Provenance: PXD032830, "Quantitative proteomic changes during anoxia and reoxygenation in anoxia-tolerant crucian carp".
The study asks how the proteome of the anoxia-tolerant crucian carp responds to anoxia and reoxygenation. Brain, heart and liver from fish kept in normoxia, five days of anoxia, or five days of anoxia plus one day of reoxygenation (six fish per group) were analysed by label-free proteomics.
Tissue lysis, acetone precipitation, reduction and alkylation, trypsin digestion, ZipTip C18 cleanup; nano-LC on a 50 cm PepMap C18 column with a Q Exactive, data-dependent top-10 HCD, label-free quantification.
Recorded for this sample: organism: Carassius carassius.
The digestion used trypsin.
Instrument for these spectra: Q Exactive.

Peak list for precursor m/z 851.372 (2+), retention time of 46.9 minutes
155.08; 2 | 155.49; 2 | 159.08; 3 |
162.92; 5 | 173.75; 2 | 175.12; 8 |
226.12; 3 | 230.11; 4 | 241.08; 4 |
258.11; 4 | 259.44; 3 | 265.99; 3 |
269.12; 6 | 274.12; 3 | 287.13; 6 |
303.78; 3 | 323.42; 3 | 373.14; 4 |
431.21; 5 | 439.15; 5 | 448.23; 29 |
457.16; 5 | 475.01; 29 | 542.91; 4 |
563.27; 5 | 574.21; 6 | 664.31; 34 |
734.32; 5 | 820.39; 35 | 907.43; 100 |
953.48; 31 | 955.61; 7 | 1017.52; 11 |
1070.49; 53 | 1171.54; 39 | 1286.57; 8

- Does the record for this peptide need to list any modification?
  Yes. Modification list: carbamidomethylation on C13.

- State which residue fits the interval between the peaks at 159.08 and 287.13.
  The interval measures 128.05 and matches glutamine (Q), residue mass 128.06.

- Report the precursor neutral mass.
  Multiplying (m/z − 1.00728) by 2 gives a neutral mass of 1700.729 Da.

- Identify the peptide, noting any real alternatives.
  GTQEDTYSGVTDC(cam)IR (very high)

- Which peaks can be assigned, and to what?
  * 159.08 = b2
* 175.12 = y1
* 230.11 = int. TQ
* 258.11 = int. QE
* 269.12 = b3-H2O
* 274.12 = int. C(cam)I
* 287.13 = b3
* 373.14 = int. QED
* 431.21 = y3-NH3
* 448.23 = y3
* 664.31 = y5
* 820.39 = y7
* 907.43 = y8
* 1070.49 = y9
* 1171.54 = y10
* 1286.57 = y11

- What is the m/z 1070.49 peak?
  Assignment for m/z 1070.49: y9, i.e. the last 9 residues (YSGVTDCIR), charge 1+.

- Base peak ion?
  The ion observed at m/z 907.43 is y8. It represents the last 8 residues (SGVTDCIR), charge 1+.

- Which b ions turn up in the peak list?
  b2 and b3.

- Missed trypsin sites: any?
  No, none.